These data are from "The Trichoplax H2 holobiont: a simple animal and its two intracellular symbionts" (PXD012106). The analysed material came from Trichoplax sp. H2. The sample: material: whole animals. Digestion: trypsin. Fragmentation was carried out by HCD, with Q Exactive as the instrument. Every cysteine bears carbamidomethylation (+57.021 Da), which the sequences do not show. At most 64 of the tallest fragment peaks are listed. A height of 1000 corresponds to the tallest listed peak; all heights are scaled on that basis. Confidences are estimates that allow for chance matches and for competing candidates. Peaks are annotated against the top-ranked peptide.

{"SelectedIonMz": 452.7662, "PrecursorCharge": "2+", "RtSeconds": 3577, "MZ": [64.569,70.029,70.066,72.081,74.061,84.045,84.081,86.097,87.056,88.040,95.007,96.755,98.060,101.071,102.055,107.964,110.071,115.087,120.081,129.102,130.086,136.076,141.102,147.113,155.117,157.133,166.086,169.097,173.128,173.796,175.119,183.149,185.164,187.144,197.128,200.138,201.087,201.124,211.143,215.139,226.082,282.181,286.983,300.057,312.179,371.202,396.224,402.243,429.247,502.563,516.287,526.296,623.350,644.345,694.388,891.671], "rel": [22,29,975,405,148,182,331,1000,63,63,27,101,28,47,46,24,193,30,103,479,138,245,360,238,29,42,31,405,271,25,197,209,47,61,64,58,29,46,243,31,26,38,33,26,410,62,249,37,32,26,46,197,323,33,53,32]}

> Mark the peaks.
147.113 → y1
429.247 → y4
526.296 → y5
623.350 → y6
312.179 → y6 2+
694.388 → y7
396.224 → y8 2+
211.143 → b2
282.181 → b3
129.102 → y1-H2O
130.086 → y1-NH3
183.149 → a2
141.102 → PA-CO internal
169.097 → PA internal
70.066 → immonium P
84.045 → immonium Q-NH3
84.081 → immonium K-NH3
86.097 → immonium L/I
101.071 → immonium Q

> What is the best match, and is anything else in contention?
LPAPPPGQK
Confidence in the match: confident
Close rivals: none found

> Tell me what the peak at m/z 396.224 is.
m/z 396.224 represents y8 2+, namely the last 8 residues (PAPPPGQK), charge 2+.

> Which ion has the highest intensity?
The ion observed at m/z 86.097 is immonium L/I. It represents the immonium ion of leucine or isoleucine.